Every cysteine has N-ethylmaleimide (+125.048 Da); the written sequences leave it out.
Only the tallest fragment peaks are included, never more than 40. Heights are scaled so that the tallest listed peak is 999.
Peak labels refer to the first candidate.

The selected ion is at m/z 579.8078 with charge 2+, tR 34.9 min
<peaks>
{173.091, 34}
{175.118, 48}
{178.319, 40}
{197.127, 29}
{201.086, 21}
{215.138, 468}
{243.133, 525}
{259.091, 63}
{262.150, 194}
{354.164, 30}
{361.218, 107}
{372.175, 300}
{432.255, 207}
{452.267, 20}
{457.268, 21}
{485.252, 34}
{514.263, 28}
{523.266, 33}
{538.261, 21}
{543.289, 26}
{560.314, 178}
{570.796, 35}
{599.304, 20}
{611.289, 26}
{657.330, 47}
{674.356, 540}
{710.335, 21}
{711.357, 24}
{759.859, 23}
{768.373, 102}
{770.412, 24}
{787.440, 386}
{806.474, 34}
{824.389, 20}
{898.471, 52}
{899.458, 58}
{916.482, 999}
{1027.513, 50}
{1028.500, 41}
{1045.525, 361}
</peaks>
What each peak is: y1 at 175.118, y2 at 262.150, y3 at 361.218, y4 at 432.255, y5 at 560.314, y6 at 674.356, y7 at 787.440, y8 at 916.482, y9 at 1045.525, y9 2+ at 523.266, b2 at 243.133, b3 at 372.175, b5 at 599.304, y5-NH3 at 543.289, y6-NH3 at 657.330, y7-NH3 at 770.412, y8-H2O at 898.471, y8-NH3 at 899.458, y9-H2O at 1027.513, y9-NH3 at 1028.500, y9-H2O 2+ at 514.263, b3-H2O at 354.164, b6-NH3 at 710.335, a2 at 215.138, int EE at 259.091
Sequence: IEELNQAVSR 99%
PTMs: none; Elemental formula: C48H83N15O18; Precursor error: -2.6 ppm; Backbone bonds with an ion: 9 of 9; Observed mass: 1157.601 Da; Order not shown by the fragments: none

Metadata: The study's record names Yarrowia lipolytica and Rhodotorula toruloides. The protease used was trypsin. The spectra were recorded with HCD fragmentation.